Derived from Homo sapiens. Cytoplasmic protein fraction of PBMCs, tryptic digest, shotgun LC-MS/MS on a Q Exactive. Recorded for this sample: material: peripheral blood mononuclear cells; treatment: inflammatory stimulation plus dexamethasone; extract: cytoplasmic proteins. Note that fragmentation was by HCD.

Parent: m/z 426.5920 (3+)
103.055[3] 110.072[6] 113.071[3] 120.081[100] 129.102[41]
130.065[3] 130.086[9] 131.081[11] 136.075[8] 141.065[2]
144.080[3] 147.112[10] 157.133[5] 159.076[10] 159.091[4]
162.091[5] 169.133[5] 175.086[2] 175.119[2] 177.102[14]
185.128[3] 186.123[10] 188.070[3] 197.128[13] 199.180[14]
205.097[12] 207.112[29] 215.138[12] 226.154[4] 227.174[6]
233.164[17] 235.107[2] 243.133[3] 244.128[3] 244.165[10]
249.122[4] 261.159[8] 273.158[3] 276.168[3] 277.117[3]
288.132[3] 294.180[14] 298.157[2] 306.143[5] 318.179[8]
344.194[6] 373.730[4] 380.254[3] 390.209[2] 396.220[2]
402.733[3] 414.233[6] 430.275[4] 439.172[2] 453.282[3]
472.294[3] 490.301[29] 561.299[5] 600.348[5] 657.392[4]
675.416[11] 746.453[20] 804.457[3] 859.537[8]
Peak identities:
147.112: y1
294.180: y2
197.128: y3++
490.301: y4
675.416: y6
746.453: y7
373.730: y7++
859.537: y8
430.275: y8++
159.076: b2
306.143: b3
129.102: y1-H2O
130.086: y1-NH3
276.168: y2-H2O
141.065: b2-H2O
288.132: b3-H2O
131.081: a2
157.133: int LA-CO
177.102: int GF-CO
185.128: int LA
186.123: int GK
199.180: int LL-CO
205.097: int GF
226.154: int KP
227.174: int LL
233.164: int FL-CO
261.159: int FL
318.179: int GFL
344.194: int PVF
120.081: imm F
Rank 1: TGFLLAGKPVFK
ID confidence: high, 99%
Mods: none
Explained intensity: 71%
Backbone bonds with an ion: 9 of 11
Observed mass: 1276.754 Da